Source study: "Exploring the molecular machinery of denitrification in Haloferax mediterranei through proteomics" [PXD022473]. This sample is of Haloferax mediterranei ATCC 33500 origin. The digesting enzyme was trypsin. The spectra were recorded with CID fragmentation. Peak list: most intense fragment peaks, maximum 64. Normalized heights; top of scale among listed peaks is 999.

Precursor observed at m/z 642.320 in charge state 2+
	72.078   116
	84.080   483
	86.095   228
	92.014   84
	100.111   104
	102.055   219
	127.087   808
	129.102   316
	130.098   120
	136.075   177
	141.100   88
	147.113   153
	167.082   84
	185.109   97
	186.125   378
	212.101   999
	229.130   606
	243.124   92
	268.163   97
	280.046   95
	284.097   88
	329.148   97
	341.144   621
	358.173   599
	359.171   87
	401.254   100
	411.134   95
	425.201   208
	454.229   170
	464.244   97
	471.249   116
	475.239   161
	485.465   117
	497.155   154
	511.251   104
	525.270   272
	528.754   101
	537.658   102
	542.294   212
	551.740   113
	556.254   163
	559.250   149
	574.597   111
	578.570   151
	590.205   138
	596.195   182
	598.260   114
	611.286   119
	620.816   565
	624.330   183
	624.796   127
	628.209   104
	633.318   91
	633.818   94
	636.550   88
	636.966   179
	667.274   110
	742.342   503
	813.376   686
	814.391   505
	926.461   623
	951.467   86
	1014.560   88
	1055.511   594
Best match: GK[+43.0058]EIAVSMYDK, probability 0.85; other, probability 0.15
Mods: carbamylation on K2
Calculated mass: 1282.6227 Da
Bonds covered: 7 of 10
Protein match: ABC transporter (HFX_1477, I3R4M5)
Location: 241-251
Ions assigned:
	72.078   116 <imm(V)>
	84.080   483 <imm(K-NH3)>
	86.095   228 <imm(L/I)>
	92.014   84 <?>
	100.111   104 <?>
	102.055   219 <imm(E)>
	127.087   808 <?>
	129.102   316 <y1-H2O>
	130.098   120 <?>
	136.075   177 <imm(Y)>
	141.100   88 <?>
	147.113   153 <y1>
	167.082   84 <?>
	185.109   97 <?>
	186.125   378 <?>
	212.101   999 <b2-NH3>
	229.130   606 <b2>
	243.124   92 <?>
	268.163   97 <?>
	280.046   95 <?>
	284.097   88 <?>
	329.148   97 <?>
	341.144   621 <b3-NH3>
	358.173   599 <b3>
	359.171   87 <?>
	401.254   100 <?>
	411.134   95 <?>
	425.201   208 <y3>
	454.229   170 <b4-NH3>
	464.244   97 <?>
	471.249   116 <b4>
	475.239   161 <?>
	485.465   117 <?>
	497.155   154 <?>
	511.251   104 <?>
	525.270   272 <b5-NH3>
	528.754   101 <?>
	537.658   102 <?>
	542.294   212 <b5>
	551.740   113 <?>
	556.254   163 <y4>
	559.250   149 <?>
	574.597   111 <?>
	578.570   151 <?>
	590.205   138 <?>
	596.195   182 <?>
	598.260   114 <?>
	611.286   119 <?>
	620.816   565 <?>
	624.330   183 <b6-NH3>
	624.796   127 <?>
	628.209   104 <?>
	633.318   91 <p-H2O(2+)>
	633.818   94 <p-H2O(2+) M+1>
	636.550   88 <?>
	636.966   179 <?>
	667.274   110 <?>
	742.342   503 <y6>
	813.376   686 <y7>
	814.391   505 <?>
	926.461   623 <y8>
	951.467   86 <?>
	1014.560   88 <?>
	1055.511   594 <y9>